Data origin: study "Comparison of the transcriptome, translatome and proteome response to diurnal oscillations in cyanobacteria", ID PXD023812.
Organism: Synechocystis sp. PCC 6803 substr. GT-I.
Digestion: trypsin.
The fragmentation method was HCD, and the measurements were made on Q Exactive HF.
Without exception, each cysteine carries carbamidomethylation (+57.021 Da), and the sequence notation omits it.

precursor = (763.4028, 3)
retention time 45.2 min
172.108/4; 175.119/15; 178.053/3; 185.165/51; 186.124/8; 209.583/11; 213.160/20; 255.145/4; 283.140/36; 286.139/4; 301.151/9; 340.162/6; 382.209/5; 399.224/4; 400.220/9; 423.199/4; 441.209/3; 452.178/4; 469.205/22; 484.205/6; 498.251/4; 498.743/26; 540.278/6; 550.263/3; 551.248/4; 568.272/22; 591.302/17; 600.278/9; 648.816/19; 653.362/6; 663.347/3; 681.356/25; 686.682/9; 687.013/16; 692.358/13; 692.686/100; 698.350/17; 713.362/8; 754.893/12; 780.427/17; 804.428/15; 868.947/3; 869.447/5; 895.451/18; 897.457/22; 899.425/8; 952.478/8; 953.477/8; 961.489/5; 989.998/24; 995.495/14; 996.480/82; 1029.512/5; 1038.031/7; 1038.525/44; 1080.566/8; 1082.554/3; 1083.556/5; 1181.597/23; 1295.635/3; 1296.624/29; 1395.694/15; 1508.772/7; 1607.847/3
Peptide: LVPGQGEVIVN[+0.9840]GKPGEIYFN[+0.9840]R
Probability: 99%
Also possible: none
Modifications: deamidation on N11 and deamidation on N20
Elemental formula: C104H162N26O32
Calculated mass: 2287.1848 Da
Explained intensity: 83%
Cleavages seen: 15 of 20
Measured neutral mass: 2287.187 Da
Order taken from the database: L1-V2, G12-K13, G15-E16, Y18-N20
Fragment annotation:
172.108/4 "unassigned"; 175.119/15 "y1"; 178.053/3 "unassigned"; 185.165/51 "a2"; 186.124/8 "internal-GK"; 209.583/11 "unassigned"; 213.160/20 "b2"; 255.145/4 "unassigned"; 283.140/36 "internal-PGQ"; 286.139/4 "internal-GEV"; 301.151/9 "internal-N[+0.9840]GK"; 340.162/6 "internal-PGQG"; 382.209/5 "internal-VPGQ"; 399.224/4 "internal-GEVI"; 400.220/9 "internal-VN[+0.9840]GK"; 423.199/4 "unassigned"; 441.209/3 "y7-H2O++"; 452.178/4 "unassigned"; 469.205/22 "internal-PGQGE"; 484.205/6 "unassigned"; 498.251/4 "unassigned"; 498.743/26 "y8++"; 540.278/6 "unassigned"; 550.263/3 "unassigned"; 551.248/4 "unassigned"; 568.272/22 "internal-PGQGEV"; 591.302/17 "y10++"; 600.278/9 "y4"; 648.816/19 "y11++"; 653.362/6 "a7"; 663.347/3 "b7-H2O"; 681.356/25 "b7"; 686.682/9 "unassigned"; 687.013/16 "unassigned"; 692.358/13 "unassigned"; 692.686/100 "y19+++"; 698.350/17 "y12++"; 713.362/8 "y5"; 754.893/12 "y13++"; 780.427/17 "b8"; 804.428/15 "y14++"; 868.947/3 "y15++"; 869.447/5 "y15++ 13C"; 895.451/18 "unassigned"; 897.457/22 "y16++"; 899.425/8 "y7"; 952.478/8 "y17-H2O++"; 953.477/8 "unassigned"; 961.489/5 "y17++"; 989.998/24 "y18++"; 995.495/14 "unassigned"; 996.480/82 "y8"; 1029.512/5 "y19-H2O++"; 1038.031/7 "unassigned"; 1038.525/44 "y19++"; 1080.566/8 "unassigned"; 1082.554/3 "unassigned"; 1083.556/5 "unassigned"; 1181.597/23 "y10"; 1295.635/3 "unassigned"; 1296.624/29 "y11"; 1395.694/15 "y12"; 1508.772/7 "y13"; 1607.847/3 "y14"